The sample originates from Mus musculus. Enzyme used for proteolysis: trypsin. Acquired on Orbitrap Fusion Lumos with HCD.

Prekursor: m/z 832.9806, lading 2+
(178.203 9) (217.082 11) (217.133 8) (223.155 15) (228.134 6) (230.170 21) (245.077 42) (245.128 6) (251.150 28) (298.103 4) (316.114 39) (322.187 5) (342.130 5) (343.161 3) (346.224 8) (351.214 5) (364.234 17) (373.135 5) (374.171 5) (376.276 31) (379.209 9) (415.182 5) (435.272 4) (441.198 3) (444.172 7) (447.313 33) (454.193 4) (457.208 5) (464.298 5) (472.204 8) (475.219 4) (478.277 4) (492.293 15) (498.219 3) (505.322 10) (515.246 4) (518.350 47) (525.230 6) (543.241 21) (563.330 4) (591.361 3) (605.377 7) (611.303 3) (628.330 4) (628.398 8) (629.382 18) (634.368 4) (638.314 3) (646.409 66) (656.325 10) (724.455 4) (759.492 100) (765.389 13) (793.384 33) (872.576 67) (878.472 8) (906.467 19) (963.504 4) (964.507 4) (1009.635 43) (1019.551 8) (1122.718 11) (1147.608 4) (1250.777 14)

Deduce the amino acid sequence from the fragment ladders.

Precursor m/z = 832.9806, charge = 2+, neutral mass = 1663.947 Da.

The y ladder begins at 19.018 (water plus a proton) and is read from the C-terminus:
y1 376.276: +357.258 = K(+229.16)
y2 447.313: +71.037 = A
y3 518.350: +71.037 = A
y4 646.409: +128.059 = Q
y5 759.492: +113.083 = L/I
y6 872.576: +113.084 = L/I
y7 1009.635: +137.059 = H
y8 1122.718: +113.083 = L/I
y? 1250.777: +128.059 = a gap that could be Q, or A + G
From: last y ion; to: whole peptide (MH+); difference: 414.18 = a gap, not read here

Stepping through the b ions from the N-terminus, beginning from a proton (1.007):
b2 245.077: +244.070 = a gap that could be D + E, or M(+15.99) + P
b3 316.114: +71.037 = A
b4 415.182: +99.068 = V
b5 472.204: +57.022 = G
b6 543.241: +71.037 = A
b7 656.325: +113.084 = L/I
b8 793.384: +137.059 = H
b9 906.467: +113.083 = L/I
b10 1019.551: +113.084 = L/I
b11 1147.608: +128.057 = Q
Remainder from the last b ion to MH+ minus water: 499.34 = a gap, not read here

Sequence with mass gaps: <gap 244.070>AVGALHLLQAAK[+229.1629]. I and L are not distinguished.

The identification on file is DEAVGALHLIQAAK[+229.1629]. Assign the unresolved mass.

244.070: DE, 244.070 by calculation
Calculated mass 1663.946 Da; observed 1663.947 Da.

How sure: confident, 99%
Matched peaks: 217.082 = a2+; 223.155 = internal LH-CO; 228.134 = internal AVG; 230.170 = cleaved tag; 245.077 = b2+; 251.150 = internal LH; 298.103 = b3-H2O+; 316.114 = b3+; 322.187 = internal ALH; 364.234 = internal LHL; 376.276 = y1+; 379.209 = internal GALH; 415.182 = b4+; 435.272 = internal ALHL; 447.313 = y2+; 454.193 = b5-H2O+; 472.204 = b5+; 492.293 = internal HLIQ; 505.322 = y7++; 515.246 = a6+; 518.350 = y3+; 525.230 = b6-H2O+; 543.241 = b6+; 628.330 = a7+; 628.398 = y4-H2O+; 629.382 = y4-NH3+; 638.314 = b7-H2O+; 646.409 = y4+; 656.325 = b7+; 759.492 = y5+; 765.389 = a8+; 793.384 = b8+; 872.576 = y6+; 878.472 = a9+; 906.467 = b9+; 1009.635 = y7+; 1019.551 = b10+; 1122.718 = y8+; 1147.608 = b11+; 1250.777 = y10+